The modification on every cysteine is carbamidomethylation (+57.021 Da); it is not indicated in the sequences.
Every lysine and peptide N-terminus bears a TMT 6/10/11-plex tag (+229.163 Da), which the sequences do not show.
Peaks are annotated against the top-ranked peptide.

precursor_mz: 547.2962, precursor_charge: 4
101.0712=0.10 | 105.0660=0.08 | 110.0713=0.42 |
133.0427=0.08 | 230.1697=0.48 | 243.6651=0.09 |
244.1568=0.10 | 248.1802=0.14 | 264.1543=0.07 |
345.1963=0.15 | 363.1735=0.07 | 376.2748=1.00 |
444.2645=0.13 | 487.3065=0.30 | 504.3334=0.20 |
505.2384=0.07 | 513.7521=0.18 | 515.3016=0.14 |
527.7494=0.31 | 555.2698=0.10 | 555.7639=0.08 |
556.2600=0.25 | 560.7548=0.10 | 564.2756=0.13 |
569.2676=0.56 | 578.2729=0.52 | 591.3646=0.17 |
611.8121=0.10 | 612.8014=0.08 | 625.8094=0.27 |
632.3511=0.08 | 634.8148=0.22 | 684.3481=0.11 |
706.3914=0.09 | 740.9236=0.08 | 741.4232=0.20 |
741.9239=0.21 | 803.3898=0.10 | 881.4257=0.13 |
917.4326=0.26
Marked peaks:
y1 +K 376.2748
y2 +Q 504.3334
y3 +S 591.3646
y4 +D 706.3914
b1 +D 345.1963
b2 +V 444.2645
b3 +A 515.3016
b6 +CGA 803.3898
b7 +N 917.4326
b8 2+ +H 527.7494
b9 2+ +T 578.2729
b10 2+ +L 634.8148
b11 2+ +V 684.3481
y2-NH3 2+ 244.1568
b9-H2O 2+ 569.2676
b10-H2O 2+ 625.8094
a3 487.3065
imm. Q 101.0712
imm. H 110.0713
imm. C(cam) 133.0427
tag ion 230.1697
Likeliest peptide: DVACGANHTLVLDSQK
ID confidence: 99%
Calculated monoisotopic mass: 2185.1567 Da
Error: -0.5 ppm
Bonds covered: 13 of 15
Protein: Protein RCC2 (Rcc2, Q8BK67)
Location: 332-347
Precursor neutral mass: 2185.156 Da

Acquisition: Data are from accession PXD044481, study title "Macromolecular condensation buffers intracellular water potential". Sampled organism(s): Mus musculus. Experimental condition: material: primary lung fibroblasts; tmt channels: control, hypoosmotic, hyperosmotic, low temperature, high temperature (duplicates) mixed in one run. Proteins were proteolysed with trypsin. The spectra come from Q Exactive, and fragmentation was by HCD.